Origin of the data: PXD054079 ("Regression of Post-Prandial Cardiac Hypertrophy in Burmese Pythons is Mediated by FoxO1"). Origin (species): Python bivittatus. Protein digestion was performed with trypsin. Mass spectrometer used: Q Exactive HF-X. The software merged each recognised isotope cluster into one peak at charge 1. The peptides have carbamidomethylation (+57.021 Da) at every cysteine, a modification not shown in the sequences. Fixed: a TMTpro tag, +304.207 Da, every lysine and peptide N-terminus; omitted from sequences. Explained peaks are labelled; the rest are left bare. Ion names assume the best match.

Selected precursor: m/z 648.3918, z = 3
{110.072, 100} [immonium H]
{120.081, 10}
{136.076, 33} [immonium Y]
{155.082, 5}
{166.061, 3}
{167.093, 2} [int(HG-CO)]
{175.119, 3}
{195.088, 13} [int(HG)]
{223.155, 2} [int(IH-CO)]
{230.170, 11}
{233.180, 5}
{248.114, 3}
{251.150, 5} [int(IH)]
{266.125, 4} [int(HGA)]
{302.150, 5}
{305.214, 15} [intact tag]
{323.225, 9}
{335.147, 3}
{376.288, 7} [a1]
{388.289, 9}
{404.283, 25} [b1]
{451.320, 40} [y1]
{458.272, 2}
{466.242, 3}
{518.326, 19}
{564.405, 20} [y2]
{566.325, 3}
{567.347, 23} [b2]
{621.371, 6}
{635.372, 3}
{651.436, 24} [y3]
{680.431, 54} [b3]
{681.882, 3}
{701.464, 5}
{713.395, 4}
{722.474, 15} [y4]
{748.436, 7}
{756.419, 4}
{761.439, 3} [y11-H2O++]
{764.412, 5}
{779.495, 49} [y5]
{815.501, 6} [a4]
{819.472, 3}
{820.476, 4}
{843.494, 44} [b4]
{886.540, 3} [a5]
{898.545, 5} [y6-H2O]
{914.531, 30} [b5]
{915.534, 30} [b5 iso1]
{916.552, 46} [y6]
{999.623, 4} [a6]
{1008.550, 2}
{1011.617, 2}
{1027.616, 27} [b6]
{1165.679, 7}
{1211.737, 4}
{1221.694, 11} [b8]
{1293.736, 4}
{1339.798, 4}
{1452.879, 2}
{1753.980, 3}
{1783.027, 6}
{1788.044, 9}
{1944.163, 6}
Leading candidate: VYLYAIHGASLK
Assignment confidence: confident
Monoisotopic mass: 1942.1537 Da; Share of listed intensity explained: 77%; Cleavages seen: 11 of 11; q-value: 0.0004; From protein: WD repeat-containing protein 1 (WDR1, A0A9F3QVT1); Location: 476-487; Species: Python bivittatus; Precursor neutral mass: 1942.154 Da; Order not fixed by the main ion series: none